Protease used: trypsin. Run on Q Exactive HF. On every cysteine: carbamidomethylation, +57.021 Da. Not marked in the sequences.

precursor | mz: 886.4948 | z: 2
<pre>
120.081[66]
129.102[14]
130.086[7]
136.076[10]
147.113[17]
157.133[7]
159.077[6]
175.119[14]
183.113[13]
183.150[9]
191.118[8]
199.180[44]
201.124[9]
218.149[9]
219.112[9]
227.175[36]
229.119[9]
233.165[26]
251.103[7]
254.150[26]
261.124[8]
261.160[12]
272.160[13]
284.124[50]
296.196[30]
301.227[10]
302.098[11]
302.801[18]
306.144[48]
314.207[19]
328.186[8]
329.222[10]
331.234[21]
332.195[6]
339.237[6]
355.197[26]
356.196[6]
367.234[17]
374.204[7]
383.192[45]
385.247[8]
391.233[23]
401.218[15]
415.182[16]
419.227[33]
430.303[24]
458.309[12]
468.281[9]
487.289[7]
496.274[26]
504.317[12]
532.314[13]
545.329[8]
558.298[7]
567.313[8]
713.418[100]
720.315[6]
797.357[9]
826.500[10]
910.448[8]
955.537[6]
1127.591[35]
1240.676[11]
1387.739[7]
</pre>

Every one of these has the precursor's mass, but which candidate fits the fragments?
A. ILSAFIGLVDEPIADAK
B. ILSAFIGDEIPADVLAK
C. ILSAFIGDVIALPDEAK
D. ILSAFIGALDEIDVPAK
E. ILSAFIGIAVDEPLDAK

Choice B, ILSAFIGDEIPADVLAK.

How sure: 99%
Peak labels: y1 (147.113); y2 (218.149); y3 (331.234); y4 (430.303); y5 (545.329); y7 (713.418); y8 (826.500); y9 (955.537); y11 (1127.591); y12 (1240.676); y13 (1387.739); b2 (227.175); b3 (314.207); b4 (385.247); b5 (532.314); y1-H2O (129.102); y1-NH3 (130.086); y2-NH3 (201.124); b3-H2O (296.196); b4-H2O (367.234); a2 (199.180); a5 (504.317); SA internal (159.077); AF-CO internal (191.118); AF internal (219.112); FI-CO internal (233.165); LSA-H2O internal (254.150); FI internal (261.160); LSA internal (272.160); PAD internal (284.124); GDE internal (302.098); SAF internal (306.144); DVL internal (328.186); AFI internal (332.195); PADV internal (383.192); IGDE internal (415.182); LSAF internal (419.227); PADVL internal (496.274); PADVLA internal (567.313); immonium F (120.081)